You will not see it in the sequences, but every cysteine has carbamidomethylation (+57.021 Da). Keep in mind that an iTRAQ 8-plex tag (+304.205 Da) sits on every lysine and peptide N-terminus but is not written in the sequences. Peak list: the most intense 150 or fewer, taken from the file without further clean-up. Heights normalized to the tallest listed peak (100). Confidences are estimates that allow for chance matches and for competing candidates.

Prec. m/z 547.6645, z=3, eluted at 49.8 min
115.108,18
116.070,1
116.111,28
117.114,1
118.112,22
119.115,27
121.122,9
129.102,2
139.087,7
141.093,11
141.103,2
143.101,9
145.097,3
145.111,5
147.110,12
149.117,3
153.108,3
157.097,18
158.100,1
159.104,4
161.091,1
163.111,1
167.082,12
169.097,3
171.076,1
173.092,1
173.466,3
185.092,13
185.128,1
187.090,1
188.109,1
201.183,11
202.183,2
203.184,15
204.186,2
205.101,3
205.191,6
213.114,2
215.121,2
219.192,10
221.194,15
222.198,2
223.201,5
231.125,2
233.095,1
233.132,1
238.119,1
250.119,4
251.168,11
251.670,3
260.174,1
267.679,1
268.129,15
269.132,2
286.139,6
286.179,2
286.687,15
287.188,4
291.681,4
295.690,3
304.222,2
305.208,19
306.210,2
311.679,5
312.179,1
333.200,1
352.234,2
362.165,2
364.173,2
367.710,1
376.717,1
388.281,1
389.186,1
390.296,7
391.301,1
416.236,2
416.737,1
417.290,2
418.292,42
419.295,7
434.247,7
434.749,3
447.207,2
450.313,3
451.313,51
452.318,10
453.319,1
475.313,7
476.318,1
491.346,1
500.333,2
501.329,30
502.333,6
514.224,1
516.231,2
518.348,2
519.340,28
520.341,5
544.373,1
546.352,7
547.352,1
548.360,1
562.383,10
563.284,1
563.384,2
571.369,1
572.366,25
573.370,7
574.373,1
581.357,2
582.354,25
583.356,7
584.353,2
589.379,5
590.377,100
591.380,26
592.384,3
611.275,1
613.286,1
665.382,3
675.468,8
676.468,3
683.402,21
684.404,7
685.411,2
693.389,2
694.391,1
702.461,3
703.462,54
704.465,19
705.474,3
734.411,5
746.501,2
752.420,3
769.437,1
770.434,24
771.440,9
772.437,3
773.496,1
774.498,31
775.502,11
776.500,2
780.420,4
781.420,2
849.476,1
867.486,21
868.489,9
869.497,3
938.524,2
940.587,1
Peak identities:
ion	m/z
y1	451.31
y2	582.35
y2 2+	291.68
y3	683.40
y4	770.43
y5	867.49
y5 2+	434.25
y6	938.52
b1	418.29
b2	519.34
b3	590.38
b4	703.46
b5	774.50
y3-H2O 2+	333.20
y4-H2O	752.42
y4-H2O 2+	376.72
y5-H2O	849.48
b2-H2O	501.33
b3-H2O	572.37
a1	390.30
a2	491.35
a3	562.38
a4	675.47
a5	746.50
AP-CO internal	141.10
TA-CO internal	145.10
PS-CO internal	157.10
PS-H2O internal	167.08
AP internal	169.10
TA internal	173.09
PS internal	185.09
AL internal	185.13
TM-CO internal	205.10
TM internal	233.10
PST-H2O internal	268.13
PST internal	286.14
tag reporter	115.11
tag reporter	116.11
tag reporter	117.11
tag reporter	118.11
tag reporter	119.12
tag reporter	121.12
PS-CO internal isotope	158.10
PST-H2O internal isotope	269.13
a1 isotope	391.30
b1 isotope	419.30
y5 2+ isotope	434.75
y1 isotope	452.32
y1 2nd isotope	453.32
b2-H2O isotope	502.33
b2 isotope	520.34
a3 isotope	563.38
b3-H2O isotope	573.37
b3-H2O 2nd isotope	574.37
y2 isotope	583.36
b3 isotope	591.38
b3 2nd isotope	592.38
a4 isotope	676.47
y3 isotope	684.40
y3 2nd isotope	685.41
b4 isotope	704.47
b4 2nd isotope	705.47
y4 isotope	771.44
y4 2nd isotope	772.44
b5 isotope	775.50
b5 2nd isotope	776.50
y5 isotope	868.49
y5 2nd isotope	869.50
Top candidate: ITALAPSTMK
Estimated probability: 0.65
Close rivals: LTALAPSTMK (confidence 0.35)
The I/L forms fit the peaks equally well.
Measured neutral mass: 1639.972 Da

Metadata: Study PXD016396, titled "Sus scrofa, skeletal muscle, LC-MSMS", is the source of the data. Organism of origin: Sus scrofa domesticus. Weaned piglets were fed a control diet (1.31% lysine), a lysine-deficient diet (0.83%), or a lysine-deficient diet followed by rescue with the control level, to test whether satellite cells and the mTORC1 pathway mediate lysine-driven muscle growth. Longissimus dorsi muscle from day 28 was analysed by 8-plex iTRAQ proteomics, with the three diet groups multiplexed in each run. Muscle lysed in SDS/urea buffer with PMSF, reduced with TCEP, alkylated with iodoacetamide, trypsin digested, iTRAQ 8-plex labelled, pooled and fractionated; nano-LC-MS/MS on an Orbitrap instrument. Digestion was done with trypsin. Instrument used: Orbitrap Fusion. Fragmentation used: HCD.